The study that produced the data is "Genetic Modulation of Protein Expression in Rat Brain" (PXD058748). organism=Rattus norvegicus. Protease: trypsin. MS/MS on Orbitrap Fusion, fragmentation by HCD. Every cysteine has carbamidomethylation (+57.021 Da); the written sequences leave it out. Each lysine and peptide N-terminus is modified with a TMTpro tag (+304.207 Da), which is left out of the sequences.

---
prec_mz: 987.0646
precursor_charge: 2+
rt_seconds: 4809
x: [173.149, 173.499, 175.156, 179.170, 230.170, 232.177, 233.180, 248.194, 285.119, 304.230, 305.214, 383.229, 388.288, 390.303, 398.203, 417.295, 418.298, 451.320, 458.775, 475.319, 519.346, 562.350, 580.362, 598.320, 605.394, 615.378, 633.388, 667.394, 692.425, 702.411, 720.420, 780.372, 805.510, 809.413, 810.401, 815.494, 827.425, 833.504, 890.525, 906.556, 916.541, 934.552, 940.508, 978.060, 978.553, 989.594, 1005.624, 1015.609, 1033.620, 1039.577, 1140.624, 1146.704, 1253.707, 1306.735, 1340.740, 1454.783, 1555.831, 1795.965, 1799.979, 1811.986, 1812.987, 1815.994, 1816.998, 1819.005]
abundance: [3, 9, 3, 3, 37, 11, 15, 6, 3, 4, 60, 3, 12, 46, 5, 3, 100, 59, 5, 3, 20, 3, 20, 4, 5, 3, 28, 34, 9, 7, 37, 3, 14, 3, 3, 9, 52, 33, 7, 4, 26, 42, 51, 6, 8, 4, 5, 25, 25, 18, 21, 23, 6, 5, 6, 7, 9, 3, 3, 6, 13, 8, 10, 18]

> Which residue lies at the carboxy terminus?
It is lysine (K).

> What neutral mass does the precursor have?
That works out to 1972.115 Da: (m/z − 1.00728) × 2.

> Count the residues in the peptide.
It has 12 residues.

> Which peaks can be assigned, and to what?
y1 +K 451.320
y2 +E 580.362
y3 +S 667.394
y4 +C 827.425
y5 +L 940.508
y6 +V 1039.577
y7 +T 1140.624
y8 +L 1253.707
y9 +S 1340.740
y10 +N 1454.783
y11 +T 1555.831
b1 +I 418.298
b2 +T 519.346
b3 +N 633.388
b4 +S 720.420
b5 +L 833.504
b6 +T 934.552
b7 +V 1033.620
b8 +L 1146.704
b9 +C 1306.735
y2-H2O 562.350
y4-H2O 809.413
y4-NH3 810.401
b3-H2O 615.378
b4-H2O 702.411
b5-H2O 815.494
b6-H2O 916.541
b7-H2O 1015.609
a1 390.303
a3 605.394
a4 692.425
a5 805.510
a6 906.556
a7 1005.624
precursor-H2O++ 978.060
precursor-NH3++ 978.553
tag ion 305.214

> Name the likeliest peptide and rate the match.
ITNSLTVLCSEK
Est. probability: 99%

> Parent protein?
Eukaryotic translation initiation factor 3 subunit J (Eif3j, A0JPM9), residues 200 to 211.

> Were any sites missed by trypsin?
The peptide contains none.